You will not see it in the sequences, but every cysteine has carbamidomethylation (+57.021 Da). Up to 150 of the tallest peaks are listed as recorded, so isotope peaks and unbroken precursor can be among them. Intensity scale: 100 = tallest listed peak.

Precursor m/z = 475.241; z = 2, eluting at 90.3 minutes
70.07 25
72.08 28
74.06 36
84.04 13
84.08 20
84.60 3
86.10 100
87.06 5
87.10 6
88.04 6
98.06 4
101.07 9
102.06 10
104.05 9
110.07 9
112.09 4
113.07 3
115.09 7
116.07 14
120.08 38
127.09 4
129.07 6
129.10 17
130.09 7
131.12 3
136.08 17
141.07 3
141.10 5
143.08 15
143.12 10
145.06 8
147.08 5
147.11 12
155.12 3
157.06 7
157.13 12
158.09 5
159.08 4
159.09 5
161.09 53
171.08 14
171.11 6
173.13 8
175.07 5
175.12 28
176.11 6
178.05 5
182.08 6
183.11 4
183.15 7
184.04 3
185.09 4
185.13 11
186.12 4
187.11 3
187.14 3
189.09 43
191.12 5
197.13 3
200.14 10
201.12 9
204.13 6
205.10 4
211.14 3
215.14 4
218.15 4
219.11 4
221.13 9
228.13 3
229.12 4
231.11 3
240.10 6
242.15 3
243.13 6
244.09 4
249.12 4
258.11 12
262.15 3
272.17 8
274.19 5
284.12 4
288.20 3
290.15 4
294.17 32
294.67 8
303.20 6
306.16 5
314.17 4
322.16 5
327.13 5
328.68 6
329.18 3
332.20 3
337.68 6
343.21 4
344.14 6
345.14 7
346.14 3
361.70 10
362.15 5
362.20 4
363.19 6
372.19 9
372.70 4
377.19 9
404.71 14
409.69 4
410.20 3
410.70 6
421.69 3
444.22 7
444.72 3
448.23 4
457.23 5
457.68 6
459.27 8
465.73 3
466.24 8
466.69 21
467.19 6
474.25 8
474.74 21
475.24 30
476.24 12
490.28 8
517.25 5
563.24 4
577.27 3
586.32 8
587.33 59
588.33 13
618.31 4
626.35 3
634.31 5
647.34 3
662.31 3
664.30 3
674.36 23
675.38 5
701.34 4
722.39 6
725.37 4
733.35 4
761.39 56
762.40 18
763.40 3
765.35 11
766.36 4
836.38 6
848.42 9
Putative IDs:
1) TSSSPLAMR [secure]
Intensity explained: 49%
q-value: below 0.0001
Observed mass: 948.467 Da
Order not shown by the fragments: none
Assignments: [(86.10, "immonium L/I"), (587.33, "y5"), (761.39, "y7"), (161.09, "a2"), (189.09, "b2"), (74.06, "a1"), (294.17, "y5(2+)"), (475.24, "precursor(2+)"), (175.12, "y1"), (70.07, "immonium P"), (674.36, "y6"), (762.40, "y7 M+1"), (171.08, "b2-H2O"), (588.33, "y5 M+1"), (157.13, "LA-CO internal"), (258.11, "b3-H2O"), (185.13, "LA internal"), (377.19, "y3"), (848.42, "y8"), (372.19, "y7-H2O(2+)"), (104.05, "immonium M"), (466.24, "precursor-H2O(2+)"), (490.28, "y4"), (294.67, "y5(2+) M+1"), (345.14, "b4-H2O"), (157.06, "SS-H2O internal"), (183.15, "PL-CO internal"), (328.68, "y6-H2O(2+)"), (87.10, "immonium L/I M+1"), (337.68, "y6(2+)"), (158.09, "y1-NH3"), (306.16, "y2"), (147.08, "SS-CO internal"), (175.07, "SS internal"), (112.09, "immonium R-NH3"), (185.09, "SP internal"), (372.70, "y7-H2O(2+) M+1"), (211.14, "PL internal"), (763.40, "y7 M+2"), (329.18, "y6-H2O(2+) M+1"), (346.14, "b4-H2O M+1")]

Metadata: Experimental condition: organism: Synechococcus; treatment: cyanophage infection. The proteins underwent trypsin digestion. Tandem mass spectra were obtained on Q Exactive by means of HCD fragmentation.